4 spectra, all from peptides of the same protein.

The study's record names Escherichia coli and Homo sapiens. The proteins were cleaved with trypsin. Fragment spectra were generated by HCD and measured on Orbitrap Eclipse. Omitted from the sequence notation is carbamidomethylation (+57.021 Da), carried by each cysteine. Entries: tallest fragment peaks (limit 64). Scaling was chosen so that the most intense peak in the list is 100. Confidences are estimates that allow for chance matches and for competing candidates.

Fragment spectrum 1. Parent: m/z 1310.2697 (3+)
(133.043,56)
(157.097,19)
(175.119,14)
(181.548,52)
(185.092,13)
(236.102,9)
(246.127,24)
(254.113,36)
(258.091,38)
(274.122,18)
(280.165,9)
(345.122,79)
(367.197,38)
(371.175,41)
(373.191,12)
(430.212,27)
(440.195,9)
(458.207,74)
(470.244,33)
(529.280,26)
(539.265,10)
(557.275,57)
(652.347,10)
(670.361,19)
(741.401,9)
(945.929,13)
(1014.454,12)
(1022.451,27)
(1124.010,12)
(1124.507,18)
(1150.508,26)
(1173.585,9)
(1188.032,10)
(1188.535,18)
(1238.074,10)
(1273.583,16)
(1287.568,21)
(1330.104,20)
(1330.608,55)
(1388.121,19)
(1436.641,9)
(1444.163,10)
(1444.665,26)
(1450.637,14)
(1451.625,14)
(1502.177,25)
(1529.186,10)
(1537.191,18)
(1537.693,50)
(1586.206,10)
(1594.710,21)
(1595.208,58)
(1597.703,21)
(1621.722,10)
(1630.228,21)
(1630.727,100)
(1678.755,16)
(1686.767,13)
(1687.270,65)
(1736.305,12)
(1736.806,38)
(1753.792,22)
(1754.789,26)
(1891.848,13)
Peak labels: 175.119 y1, 1022.451 y9, 1150.508 y10, 1287.568 y11, 1450.637 y12, 1597.703 y13, 1753.792 y15, 945.929 y16(2+), 1014.454 y17(2+), 1188.032 y20(2+), 1330.104 y23(2+), 1444.163 y25(2+), 1537.191 y27(2+), 1594.710 y28(2+), 1630.228 y29(2+), 1686.767 y30(2+), 1736.305 y31(2+), 185.092 b2, 345.122 b3, 458.207 b4, 557.275 b5, 670.361 b6, 741.401 b7, 1678.755 y14-H2O, 1586.206 y28-NH3(2+), 1621.722 y29-NH3(2+), 440.195 b4-H2O, 539.265 b5-H2O, 652.347 b6-H2O, 1754.789 b31-NH3(2+), 157.097 a2, 430.212 a4, 529.280 a5, 246.127 internal CI-CO, 258.091 internal PC, 274.122 internal CI, 371.175 internal PCI, 373.191 internal CIV, 470.244 internal PCIV, 133.043 immonium C(cam), 1188.535 y20(2+) isotope, 1330.608 y23(2+) isotope, 1444.665 y25(2+) isotope, 1537.693 y27(2+) isotope, 1595.208 y28(2+) isotope, 1736.806 y31(2+) isotope
Peptide matches:
1) SPCIVLADADLDNAVEFAHHGVFYHQGQCCIAASR: firm

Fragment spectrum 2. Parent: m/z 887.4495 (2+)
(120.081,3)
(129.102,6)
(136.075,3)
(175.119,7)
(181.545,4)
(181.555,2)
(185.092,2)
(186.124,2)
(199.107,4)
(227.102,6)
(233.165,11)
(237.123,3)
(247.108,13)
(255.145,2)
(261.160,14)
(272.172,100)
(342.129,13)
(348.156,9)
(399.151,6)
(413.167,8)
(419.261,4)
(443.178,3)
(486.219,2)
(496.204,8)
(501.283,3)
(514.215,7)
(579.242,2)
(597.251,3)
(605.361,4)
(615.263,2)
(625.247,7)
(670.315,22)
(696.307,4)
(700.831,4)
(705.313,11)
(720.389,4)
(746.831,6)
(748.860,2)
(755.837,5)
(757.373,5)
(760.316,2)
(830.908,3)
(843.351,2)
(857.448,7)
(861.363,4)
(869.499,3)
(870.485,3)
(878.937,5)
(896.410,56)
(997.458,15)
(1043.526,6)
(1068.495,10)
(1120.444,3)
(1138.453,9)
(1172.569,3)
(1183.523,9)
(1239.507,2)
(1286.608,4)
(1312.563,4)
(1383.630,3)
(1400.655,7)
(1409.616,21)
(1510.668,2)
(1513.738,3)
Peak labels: 419.261 y4, 605.361 y6, 720.389 y7, 857.448 y8, 1043.526 y9, 1172.569 y10, 1286.608 y11, 1400.655 y12, 700.831 y12(2+), 1513.738 y13, 757.373 y13(2+), 830.908 y14(2+), 261.160 b2, 129.102 y1-H2O, 1383.630 y12-NH3, 748.860 y13-NH3(2+), 233.165 a2, 878.937 parent-NH3(2+), 120.081 immonium F
Peptide matches:
1) IFINNEWHDSVSGKK: firm
Probably co-isolated: YTTPEDATPEPGEDPR, charge 2, m/z 887.89; its peaks: 175.119 y1, 272.172 y2, 670.315 y6, 896.410 y8, 997.458 y9, 1068.495 y10, 1183.523 y11, 1312.563 y12, 1409.616 y13, 1510.668 y14

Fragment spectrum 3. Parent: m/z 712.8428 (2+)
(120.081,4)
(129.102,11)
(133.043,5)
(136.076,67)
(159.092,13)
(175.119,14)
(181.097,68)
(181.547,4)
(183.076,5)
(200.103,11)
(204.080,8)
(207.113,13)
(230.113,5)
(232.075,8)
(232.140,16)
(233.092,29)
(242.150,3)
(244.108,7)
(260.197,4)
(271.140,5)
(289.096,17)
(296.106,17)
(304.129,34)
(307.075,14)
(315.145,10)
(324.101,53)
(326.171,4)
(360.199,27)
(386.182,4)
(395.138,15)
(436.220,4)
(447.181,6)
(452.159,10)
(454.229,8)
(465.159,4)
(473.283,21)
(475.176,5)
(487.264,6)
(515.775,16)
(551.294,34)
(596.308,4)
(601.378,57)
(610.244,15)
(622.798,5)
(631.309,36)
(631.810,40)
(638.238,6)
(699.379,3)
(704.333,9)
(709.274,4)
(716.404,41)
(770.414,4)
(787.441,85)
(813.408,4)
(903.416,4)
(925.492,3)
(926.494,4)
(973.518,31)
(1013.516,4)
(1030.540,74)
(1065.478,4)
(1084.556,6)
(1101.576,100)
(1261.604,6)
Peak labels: 175.119 y1, 232.140 y2, 360.199 y3, 473.283 y4, 601.378 y5, 716.404 y6, 787.441 y7, 973.518 y8, 487.264 y8(2+), 1030.540 y9, 515.775 y9(2+), 1101.576 y10, 551.294 y10(2+), 1261.604 y11, 631.309 y11(2+), 324.101 b2, 395.138 b3, 452.159 b4, 638.238 b5, 709.274 b6, 1065.478 b9, 699.379 y6-NH3, 770.414 y7-NH3, 1013.516 y9-NH3, 1084.556 y10-NH3, 622.798 y11-NH3(2+), 296.106 a2, 610.244 a5, 704.333 parent-NH3(2+), 204.080 internal CA-CO, 232.075 internal CA, 242.150 internal IQ, 244.108 internal GW, 289.096 internal CAG, 315.145 internal AGW, 386.182 internal AGWA, 475.176 internal CAGW, 133.043 immonium C(cam), 136.076 immonium Y, 159.092 immonium W, 631.810 y11(2+) isotope
Peptide matches:
1) YCAGWADKIQGR: firm

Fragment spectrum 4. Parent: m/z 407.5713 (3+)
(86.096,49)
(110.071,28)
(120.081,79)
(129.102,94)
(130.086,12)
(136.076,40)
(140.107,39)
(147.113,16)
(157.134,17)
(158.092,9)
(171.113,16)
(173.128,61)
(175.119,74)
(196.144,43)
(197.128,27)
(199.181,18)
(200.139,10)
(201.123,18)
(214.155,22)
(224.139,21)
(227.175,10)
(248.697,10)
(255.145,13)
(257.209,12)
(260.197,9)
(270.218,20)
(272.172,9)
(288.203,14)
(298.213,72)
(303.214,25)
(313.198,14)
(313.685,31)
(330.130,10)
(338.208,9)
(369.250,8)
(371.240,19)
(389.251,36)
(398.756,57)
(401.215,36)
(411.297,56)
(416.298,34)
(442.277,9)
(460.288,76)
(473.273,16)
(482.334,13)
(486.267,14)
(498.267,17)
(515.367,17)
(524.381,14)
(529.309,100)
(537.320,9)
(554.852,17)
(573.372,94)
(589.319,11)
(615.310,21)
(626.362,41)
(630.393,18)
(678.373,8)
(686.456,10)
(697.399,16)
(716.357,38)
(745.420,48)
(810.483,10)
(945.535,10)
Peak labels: 175.119 y1, 303.214 y2, 416.298 y3, 515.367 y4, 630.393 y5, 745.420 y6, 945.535 y8, 473.273 y8(2+), 537.320 y9(2+), 158.092 y1-NH3, 200.139 y3-NH3(2+), 330.130 internal DDV, 86.096 immonium L/I, 120.081 immonium F
Peptide matches:
1) FKSLDDVIKR: firm
Probably co-isolated: QLLATLR, charge 2, m/z 407.76; its peaks: 288.203 y2, 389.251 y3, 460.288 y4, 573.372 y5, 686.456 y6

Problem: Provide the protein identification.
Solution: Aldehyde dehydrogenase 1A1 (ALDH1A1, P00352, Homo sapiens).

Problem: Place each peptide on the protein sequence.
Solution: IFINNEWHDSVSGKK (23-37), YCAGWADKIQGR (132-143), SPCIVLADADLDNAVEFAHHGVFYHQGQCCIAASR (274-308), FKSLDDVIKR (411-420).

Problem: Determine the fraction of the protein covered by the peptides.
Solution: 14% of the protein: 72 of 501 residues.